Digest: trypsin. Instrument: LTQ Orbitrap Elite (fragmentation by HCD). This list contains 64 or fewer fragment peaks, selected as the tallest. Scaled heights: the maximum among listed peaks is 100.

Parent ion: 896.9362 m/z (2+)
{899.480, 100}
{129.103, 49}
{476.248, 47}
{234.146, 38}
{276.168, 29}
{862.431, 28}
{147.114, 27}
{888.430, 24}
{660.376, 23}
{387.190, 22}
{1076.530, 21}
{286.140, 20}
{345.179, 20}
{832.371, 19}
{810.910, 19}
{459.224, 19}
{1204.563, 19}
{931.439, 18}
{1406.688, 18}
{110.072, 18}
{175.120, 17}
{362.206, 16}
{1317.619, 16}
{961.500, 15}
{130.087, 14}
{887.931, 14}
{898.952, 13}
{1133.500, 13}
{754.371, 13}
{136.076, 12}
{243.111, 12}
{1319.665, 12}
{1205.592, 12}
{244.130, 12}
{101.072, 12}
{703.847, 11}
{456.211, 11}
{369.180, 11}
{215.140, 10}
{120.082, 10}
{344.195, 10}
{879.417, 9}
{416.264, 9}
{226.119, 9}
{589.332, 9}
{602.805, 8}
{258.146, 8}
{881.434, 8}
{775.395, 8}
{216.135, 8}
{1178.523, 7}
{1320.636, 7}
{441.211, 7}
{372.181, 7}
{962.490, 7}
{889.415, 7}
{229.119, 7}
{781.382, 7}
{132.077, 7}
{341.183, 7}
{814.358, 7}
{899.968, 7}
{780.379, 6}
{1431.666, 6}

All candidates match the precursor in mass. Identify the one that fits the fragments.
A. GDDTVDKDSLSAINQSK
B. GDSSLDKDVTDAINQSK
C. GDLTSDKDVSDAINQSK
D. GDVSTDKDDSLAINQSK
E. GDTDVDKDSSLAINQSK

C

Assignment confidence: 99%
What each peak is: 129.103 is y1-H2O; 476.248 is y4; 234.146 is y2; 862.431 is y8; 147.114 is y1; 888.430 is parent-NH3++; 660.376 is y6; 387.190 is b4; 1076.530 is y10; 286.140 is b3; 345.179 is y3-NH3; 832.371 is b8; 810.910 is y15++; 459.224 is y4-NH3; 931.439 is b9; 1406.688 is y13; 362.206 is y3; 1317.619 is b13; 961.500 is y9; 130.087 is y1-NH3; 887.931 is parent-H2O++; 1133.500 is b11; 754.371 is y14++; 243.111 is NQ internal; 1319.665 is y12; 244.130 is DK internal; 101.072 is Q immonium; 703.847 is y13++; 456.211 is b5-H2O; 369.180 is b4-H2O; 215.140 is LT internal; 344.195 is y3-H2O; 589.332 is y5; 258.146 is a3; 775.395 is y7; 216.135 is y2-H2O; 229.119 is DL internal; 814.358 is b8-H2O; 1431.666 is b14